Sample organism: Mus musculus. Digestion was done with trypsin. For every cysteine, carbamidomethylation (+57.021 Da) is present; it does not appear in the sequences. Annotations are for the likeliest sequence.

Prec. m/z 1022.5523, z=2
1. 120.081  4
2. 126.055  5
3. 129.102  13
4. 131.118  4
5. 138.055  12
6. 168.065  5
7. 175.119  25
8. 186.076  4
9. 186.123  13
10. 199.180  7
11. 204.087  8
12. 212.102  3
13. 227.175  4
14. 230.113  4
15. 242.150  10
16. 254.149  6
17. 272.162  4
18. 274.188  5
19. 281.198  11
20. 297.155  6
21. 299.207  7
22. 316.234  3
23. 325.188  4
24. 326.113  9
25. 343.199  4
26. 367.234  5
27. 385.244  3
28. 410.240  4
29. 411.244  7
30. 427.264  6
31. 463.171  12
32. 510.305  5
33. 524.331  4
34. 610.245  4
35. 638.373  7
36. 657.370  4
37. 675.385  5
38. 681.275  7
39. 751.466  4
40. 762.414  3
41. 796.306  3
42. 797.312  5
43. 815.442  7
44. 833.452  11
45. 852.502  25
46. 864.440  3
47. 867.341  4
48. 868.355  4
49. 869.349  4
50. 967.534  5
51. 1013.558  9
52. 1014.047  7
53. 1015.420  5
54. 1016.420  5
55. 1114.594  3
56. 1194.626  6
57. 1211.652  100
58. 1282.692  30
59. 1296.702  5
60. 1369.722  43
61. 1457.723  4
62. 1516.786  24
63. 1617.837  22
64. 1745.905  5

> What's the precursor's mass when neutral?
2043.090 Da, obtained as 2 × (m/z − 1.00728).

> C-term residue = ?
Arginine, R.

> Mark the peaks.
175.119 → y1
274.188 → y2
411.244 → y3
524.331 → y4
638.373 → y5
751.466 → y6
852.502 → y7
967.534 → y8
1114.594 → y9
1211.652 → y10
1282.692 → y11
1369.722 → y12
1516.786 → y13
1617.837 → y14
1745.905 → y15
186.123 → b2
299.207 → b3
427.264 → b4
675.385 → b6
762.414 → b7
833.452 → b8
1194.626 → y10-NH3
864.440 → y15-H2O++
281.198 → b3-H2O
410.240 → b4-NH3
510.305 → b5-H2O
657.370 → b6-H2O
815.442 → b8-H2O
1013.558 → precursor-H2O++
1014.047 → precursor-NH3++
212.102 → QT-H2O internal
230.113 → QT internal
242.150 → LQ internal
325.188 → LQT-H2O internal
343.199 → LQT internal
120.081 → immonium F

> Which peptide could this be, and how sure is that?
GKLQTFSAPFDTINLHVR (prob. 0.99)

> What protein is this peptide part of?
Sucrase-isomaltase, intestinal (Sis, F8VQM5), residues 1660 to 1677.

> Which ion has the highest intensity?
m/z 1211.652, ion y10, the last 10 residues (PFDTINLHVR), charge 1+.